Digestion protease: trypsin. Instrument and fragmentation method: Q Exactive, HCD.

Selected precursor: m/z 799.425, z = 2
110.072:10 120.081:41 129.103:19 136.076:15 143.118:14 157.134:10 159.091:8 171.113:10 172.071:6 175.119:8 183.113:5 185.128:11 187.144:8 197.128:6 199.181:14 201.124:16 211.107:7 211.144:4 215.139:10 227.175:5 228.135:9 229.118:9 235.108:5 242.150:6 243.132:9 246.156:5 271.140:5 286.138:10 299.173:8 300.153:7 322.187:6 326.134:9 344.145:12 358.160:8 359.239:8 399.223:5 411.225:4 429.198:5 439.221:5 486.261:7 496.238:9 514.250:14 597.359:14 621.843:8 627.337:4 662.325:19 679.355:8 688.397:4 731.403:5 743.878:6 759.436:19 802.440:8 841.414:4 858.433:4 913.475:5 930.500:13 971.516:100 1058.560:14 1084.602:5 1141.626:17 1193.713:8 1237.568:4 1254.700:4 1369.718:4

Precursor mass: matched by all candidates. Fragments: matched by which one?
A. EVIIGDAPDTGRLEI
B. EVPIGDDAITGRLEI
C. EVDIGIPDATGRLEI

C, EVDIGIPDATGRLEI. How many b and y ions does each candidate match? 6 for A, 3 for B and 12 for C.

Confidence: secure, 99%
Matched peaks:
y(9)+ 971.516
y(7)+ 759.436
y(11)+ 1141.626
a(2)+ 201.124
b(5)+ 514.250
b(3)+ 344.145
int. DIG 286.138
b(5)-H2O+ 496.238
b(3)-H2O+ 326.134
y(2)-H2O+ 243.132
b(2)+ 229.118
y(9)++ 486.261
b(2)-H2O+ 211.107
b(4)-H2O+ 439.221
int. DIGI 399.223
y(10)+ 1084.602
y(13)+ 1369.718
b(6)+ 627.337
y(6)+ 688.397
y(12)+ 1254.700